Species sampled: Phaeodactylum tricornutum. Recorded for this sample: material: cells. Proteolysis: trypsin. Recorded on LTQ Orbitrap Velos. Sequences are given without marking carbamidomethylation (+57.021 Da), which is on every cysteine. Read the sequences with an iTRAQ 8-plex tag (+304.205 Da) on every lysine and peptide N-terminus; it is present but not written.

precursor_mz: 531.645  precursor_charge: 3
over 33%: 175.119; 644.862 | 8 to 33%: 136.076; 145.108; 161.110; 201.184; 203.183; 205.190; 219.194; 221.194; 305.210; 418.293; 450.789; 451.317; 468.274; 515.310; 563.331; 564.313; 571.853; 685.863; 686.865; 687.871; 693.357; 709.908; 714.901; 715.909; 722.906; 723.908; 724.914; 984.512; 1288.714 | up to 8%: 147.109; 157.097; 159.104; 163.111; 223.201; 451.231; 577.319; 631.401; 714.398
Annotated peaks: 175.12 [y1 +R] | 451.23 [y3 +FE] | 564.31 [y4 +L] | 693.36 [y5 +E] | 563.33 [y6++ +K] | 468.27 [b1 +Y] | 450.79 [b2++ +K] | 515.31 [b3++ +E] | 571.85 [b4++ +L] | 709.91 [b6++ +FE] | 136.08 [Y immonium] | 305.21 [whole tag]
Putative peptide: YKELFER (98%)
Modifications: only the fixed ones; Elemental formula: C60[13C]14H117N17[15N]2O19; Calculated mass: 1591.9184 Da; Intensity explained: 31%; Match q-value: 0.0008; Source protein: Annexin (PTTT1_LOCUS43876, A0A8J9TVY7); Taxon: Phaeodactylum tricornutum; Precursor neutral mass: 1591.913 Da; Residues the ladder does not order: F5-E6